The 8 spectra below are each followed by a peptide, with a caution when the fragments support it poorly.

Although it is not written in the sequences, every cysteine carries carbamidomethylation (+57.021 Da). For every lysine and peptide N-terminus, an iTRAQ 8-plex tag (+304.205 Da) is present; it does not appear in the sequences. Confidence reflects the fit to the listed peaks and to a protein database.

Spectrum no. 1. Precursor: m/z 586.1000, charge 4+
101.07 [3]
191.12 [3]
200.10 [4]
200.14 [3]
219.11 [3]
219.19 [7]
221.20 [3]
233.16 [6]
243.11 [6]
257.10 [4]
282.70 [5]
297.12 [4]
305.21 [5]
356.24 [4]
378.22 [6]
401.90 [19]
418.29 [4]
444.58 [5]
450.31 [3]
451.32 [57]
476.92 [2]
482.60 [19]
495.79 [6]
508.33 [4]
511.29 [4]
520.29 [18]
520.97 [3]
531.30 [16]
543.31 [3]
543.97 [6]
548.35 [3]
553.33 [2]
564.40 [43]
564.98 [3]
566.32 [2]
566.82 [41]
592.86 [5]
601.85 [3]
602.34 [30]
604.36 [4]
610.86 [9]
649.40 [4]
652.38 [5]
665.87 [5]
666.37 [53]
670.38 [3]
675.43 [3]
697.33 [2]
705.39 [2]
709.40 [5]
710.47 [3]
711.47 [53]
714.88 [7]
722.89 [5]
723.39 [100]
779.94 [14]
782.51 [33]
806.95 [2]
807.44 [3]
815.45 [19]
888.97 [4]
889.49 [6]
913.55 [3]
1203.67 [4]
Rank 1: RGEPFVAAAQNLAFLK via the M+1 peak [secure]
Mods: only the fixed ones
Annotation:
101.07: imm(Q)
191.12: AF-CO internal
200.10: AQ internal
219.11: AF internal
243.11: QN internal
282.70: y2²⁺
305.21: whole tag
356.24: y3²⁺
451.32: y1
495.79: b6²⁺
531.30: b7²⁺
564.40: y2
566.82: b8²⁺
602.34: b9²⁺
666.37: b10²⁺
711.47: y3
714.88: b11-NH3²⁺
723.39: b11²⁺
779.94: b12²⁺
782.51: y4
806.95: b13-NH3²⁺
807.44: b13-NH3²⁺ M+1
815.45: b13²⁺
1203.67: b9

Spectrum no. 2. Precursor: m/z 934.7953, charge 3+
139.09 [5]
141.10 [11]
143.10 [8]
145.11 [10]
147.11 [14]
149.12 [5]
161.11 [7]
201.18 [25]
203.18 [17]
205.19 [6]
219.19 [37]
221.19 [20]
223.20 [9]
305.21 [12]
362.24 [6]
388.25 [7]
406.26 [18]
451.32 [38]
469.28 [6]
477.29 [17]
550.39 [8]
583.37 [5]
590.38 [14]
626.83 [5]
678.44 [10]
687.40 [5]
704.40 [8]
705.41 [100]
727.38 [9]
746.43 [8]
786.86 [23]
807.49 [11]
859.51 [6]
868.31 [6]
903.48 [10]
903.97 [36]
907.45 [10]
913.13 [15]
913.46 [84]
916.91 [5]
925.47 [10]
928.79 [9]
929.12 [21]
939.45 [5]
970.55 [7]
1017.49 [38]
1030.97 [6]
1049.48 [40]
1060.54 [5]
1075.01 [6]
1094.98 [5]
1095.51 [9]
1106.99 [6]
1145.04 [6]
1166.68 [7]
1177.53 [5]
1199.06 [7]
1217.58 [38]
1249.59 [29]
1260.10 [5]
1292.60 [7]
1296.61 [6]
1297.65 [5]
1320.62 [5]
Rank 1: unassigned

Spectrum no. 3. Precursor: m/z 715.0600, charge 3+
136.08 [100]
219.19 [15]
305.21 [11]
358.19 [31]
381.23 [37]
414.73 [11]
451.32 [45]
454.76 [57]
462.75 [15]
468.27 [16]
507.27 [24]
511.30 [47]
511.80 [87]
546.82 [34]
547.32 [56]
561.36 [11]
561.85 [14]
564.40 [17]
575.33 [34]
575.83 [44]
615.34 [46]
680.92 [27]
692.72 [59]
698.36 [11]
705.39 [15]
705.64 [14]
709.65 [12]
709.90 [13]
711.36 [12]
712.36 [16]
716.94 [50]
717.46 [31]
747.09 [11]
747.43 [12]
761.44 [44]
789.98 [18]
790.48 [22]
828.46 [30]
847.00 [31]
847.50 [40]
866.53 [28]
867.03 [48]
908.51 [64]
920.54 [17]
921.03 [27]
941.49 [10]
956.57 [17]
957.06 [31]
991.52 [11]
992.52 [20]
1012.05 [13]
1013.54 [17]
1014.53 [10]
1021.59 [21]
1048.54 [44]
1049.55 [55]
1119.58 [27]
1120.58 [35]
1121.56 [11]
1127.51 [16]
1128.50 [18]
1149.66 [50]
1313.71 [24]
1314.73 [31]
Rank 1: TGINAFLAGYIPSENLR via the M+3 peak [probable]
Mods: only the fixed ones
Annotation:
136.08: imm(Y)
358.19: y6²⁺
414.73: y7²⁺
761.44: b5
828.46: y7
908.51: b6
991.52: y8
992.52: y8 M+1
1021.59: b7
1048.54: y9
1049.55: y9 M+1
1119.58: y10
1120.58: y10 M+1
1149.66: b9

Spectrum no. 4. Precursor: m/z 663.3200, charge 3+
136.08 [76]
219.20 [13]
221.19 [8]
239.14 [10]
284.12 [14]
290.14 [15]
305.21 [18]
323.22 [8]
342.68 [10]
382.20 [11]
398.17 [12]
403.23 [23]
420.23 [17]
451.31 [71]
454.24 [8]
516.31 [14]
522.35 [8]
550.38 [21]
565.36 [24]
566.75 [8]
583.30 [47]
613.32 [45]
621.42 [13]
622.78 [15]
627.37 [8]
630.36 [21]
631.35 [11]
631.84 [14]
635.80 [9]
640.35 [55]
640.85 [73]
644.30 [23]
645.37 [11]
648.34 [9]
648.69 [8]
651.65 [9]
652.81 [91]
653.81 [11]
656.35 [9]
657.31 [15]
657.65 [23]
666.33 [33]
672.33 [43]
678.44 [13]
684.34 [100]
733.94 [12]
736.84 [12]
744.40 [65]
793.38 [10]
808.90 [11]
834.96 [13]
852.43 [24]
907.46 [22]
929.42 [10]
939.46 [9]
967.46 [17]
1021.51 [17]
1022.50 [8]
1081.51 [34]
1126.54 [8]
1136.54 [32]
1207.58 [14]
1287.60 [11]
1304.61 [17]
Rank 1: DYTPAN(deam)NYNNLLDR [probable]
Mods: deamidation on N6
Precursor mass error: -10.5 ppm
Annotation:
136.08: imm(Y)
284.12: PAN(deam) internal
290.14: y2
305.21: whole tag
398.17: PAN(deam)N internal
403.23: y3
420.23: b1
454.24: y7²⁺
516.31: y4
583.30: b2
613.32: y5-NH3
630.36: y5
644.30: y11-NH3²⁺
652.81: y11²⁺
656.35: a3
657.31: prec-H2O³⁺
657.65: prec-NH3³⁺
666.33: b3-H2O
684.34: b3
744.40: y6
852.43: b5
907.46: y7
967.46: b6
1021.51: y8
1081.51: b7
1136.54: y9
1207.58: y10
1287.60: y11-NH3
1304.61: y11

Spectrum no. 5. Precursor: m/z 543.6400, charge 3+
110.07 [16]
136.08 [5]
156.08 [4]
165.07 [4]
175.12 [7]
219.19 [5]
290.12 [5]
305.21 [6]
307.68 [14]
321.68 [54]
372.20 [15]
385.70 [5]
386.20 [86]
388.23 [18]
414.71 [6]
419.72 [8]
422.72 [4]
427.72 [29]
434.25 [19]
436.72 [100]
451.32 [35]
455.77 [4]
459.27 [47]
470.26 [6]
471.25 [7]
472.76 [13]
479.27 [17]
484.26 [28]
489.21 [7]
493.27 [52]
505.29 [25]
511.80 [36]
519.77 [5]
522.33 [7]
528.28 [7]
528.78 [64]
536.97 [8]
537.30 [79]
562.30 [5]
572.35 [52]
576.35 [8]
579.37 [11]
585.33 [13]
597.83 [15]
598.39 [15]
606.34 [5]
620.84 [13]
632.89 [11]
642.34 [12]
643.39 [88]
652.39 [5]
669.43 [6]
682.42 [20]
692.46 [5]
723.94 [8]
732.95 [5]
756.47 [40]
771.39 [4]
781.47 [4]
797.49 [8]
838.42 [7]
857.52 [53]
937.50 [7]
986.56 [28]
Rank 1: EAHETLAIAVNR via the M+1 peak [secure]
Mods: only the fixed ones
Annotation:
110.07: imm(H)
175.12: y1
321.68: b3²⁺
386.20: b4²⁺
388.23: y3
427.72: b5-H2O²⁺
434.25: b1
436.72: b5²⁺
459.27: y4
484.26: b6-H2O²⁺
493.27: b6²⁺
505.29: b2
519.77: b7-H2O²⁺
528.78: b7²⁺
537.30: prec-H2O³⁺
572.35: y5
585.33: b8²⁺
597.83: y11²⁺
620.84: b9²⁺
642.34: b3
643.39: y6
756.47: y7
771.39: b4
857.52: y8
986.56: y9

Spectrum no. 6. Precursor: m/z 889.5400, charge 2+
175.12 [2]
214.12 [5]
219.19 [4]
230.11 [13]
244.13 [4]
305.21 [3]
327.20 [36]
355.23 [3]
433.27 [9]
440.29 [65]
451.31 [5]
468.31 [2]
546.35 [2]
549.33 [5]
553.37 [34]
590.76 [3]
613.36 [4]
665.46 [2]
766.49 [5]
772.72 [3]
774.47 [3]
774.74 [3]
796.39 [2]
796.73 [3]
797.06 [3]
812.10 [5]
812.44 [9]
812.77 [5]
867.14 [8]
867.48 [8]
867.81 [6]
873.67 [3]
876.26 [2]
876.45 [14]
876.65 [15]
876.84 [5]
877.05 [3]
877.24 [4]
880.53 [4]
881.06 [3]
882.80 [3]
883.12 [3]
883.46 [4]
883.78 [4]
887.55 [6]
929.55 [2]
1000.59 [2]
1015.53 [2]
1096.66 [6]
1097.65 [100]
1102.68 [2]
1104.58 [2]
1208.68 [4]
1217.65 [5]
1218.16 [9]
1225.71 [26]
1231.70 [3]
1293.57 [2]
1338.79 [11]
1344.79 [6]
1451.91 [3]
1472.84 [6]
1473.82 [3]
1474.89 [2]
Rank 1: QLEVLPVFGITTR via the M+1 peak [uncertain]
Annotation:
175.12: y1
433.27: b1
546.35: b2
774.47: b4
880.53: prec-NH3²⁺
887.55: b5
1102.68: y10
1231.70: y11
1344.79: y12

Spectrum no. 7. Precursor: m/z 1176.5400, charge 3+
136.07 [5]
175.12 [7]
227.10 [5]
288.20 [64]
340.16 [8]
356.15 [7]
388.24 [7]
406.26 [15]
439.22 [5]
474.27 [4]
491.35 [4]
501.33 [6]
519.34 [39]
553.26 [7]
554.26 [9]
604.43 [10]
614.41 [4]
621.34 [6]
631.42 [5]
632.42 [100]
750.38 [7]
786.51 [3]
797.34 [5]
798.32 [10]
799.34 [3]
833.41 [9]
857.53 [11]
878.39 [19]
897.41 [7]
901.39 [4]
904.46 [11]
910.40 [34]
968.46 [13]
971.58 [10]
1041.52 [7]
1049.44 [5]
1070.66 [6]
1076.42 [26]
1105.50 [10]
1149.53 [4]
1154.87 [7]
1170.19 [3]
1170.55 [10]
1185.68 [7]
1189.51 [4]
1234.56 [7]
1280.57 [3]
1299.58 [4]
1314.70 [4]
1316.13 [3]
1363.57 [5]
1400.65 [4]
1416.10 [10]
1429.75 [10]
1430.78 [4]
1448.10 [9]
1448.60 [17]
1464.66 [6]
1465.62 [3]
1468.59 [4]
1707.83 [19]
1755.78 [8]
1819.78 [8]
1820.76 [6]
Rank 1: TLLPGANVDEDYDPEETEEHAM(ox)EFADLR via the M+1 peak [secure]
Mods: oxidation on M22
Annotation:
136.07: imm(Y)
175.12: y1
227.10: PE internal
288.20: y2
340.16: PGAN internal
356.15: PEE internal
406.26: b1
474.27: y4
491.35: a2
501.33: b2-H2O
519.34: b2
553.26: y9²⁺
554.26: PGANVD internal
604.43: a3
614.41: b3-H2O
621.34: y5
632.42: b3
750.38: y6
786.51: b5
797.34: y13²⁺
833.41: y7-CH4SO
857.53: b6
878.39: y15-CH4SO²⁺
897.41: y7
901.39: y15-H2O²⁺
904.46: y8-CH4SO
910.40: y15²⁺
968.46: y8
971.58: b7
1041.52: y9-CH4SO
1049.44: y17²⁺
1070.66: b8
1105.50: y9
1154.87: prec-CH4SO³⁺
1170.19: prec-H2O³⁺
1170.55: prec-NH3³⁺
1185.68: b9
1234.56: y10
1314.70: b10
1363.57: y11
1416.10: y25-CH4SO²⁺
1429.75: b11
1448.10: y25²⁺
1448.60: y25²⁺ M+1
1464.66: y12
1707.83: b13
1755.78: y15-CH4SO
1819.78: y15

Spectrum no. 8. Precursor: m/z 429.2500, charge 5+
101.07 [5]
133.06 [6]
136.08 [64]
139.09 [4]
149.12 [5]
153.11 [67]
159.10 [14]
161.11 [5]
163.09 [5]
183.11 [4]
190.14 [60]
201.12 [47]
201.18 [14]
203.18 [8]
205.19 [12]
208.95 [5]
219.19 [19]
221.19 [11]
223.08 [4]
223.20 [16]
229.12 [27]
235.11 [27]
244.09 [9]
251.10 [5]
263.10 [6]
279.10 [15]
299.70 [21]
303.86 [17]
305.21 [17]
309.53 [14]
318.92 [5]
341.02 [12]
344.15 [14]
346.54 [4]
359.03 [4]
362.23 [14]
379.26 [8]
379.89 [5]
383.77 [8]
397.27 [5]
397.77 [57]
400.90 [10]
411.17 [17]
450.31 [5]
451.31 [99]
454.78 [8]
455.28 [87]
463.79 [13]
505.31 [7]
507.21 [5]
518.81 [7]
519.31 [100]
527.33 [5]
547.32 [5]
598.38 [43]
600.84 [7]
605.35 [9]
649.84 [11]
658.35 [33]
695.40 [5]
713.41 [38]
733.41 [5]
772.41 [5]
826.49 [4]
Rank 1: GKDQYDLDFK via the M+1 peak [secure]
Mods: only the fixed ones
Annotation:
101.07: imm(Q)
136.08: imm(Y)
201.12: DL-CO internal
229.12: DL internal
235.11: DF-CO internal
244.09: DQ internal
251.10: YD-CO internal
263.10: DF internal
279.10: YD internal
299.70: y2²⁺
305.21: whole tag
362.23: b1
397.77: b2²⁺
451.31: y1
455.28: b3²⁺
519.31: b4²⁺
598.38: y2
600.84: b5²⁺
649.84: b6-NH3²⁺
658.35: b6²⁺
695.40: y3-H2O
713.41: y3
772.41: b8²⁺
826.49: y4

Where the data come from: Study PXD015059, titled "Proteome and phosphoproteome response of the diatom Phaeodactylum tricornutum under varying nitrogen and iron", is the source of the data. The analysed material came from Phaeodactylum tricornutum. Digestion: trypsin. Spectra from LTQ Orbitrap Velos.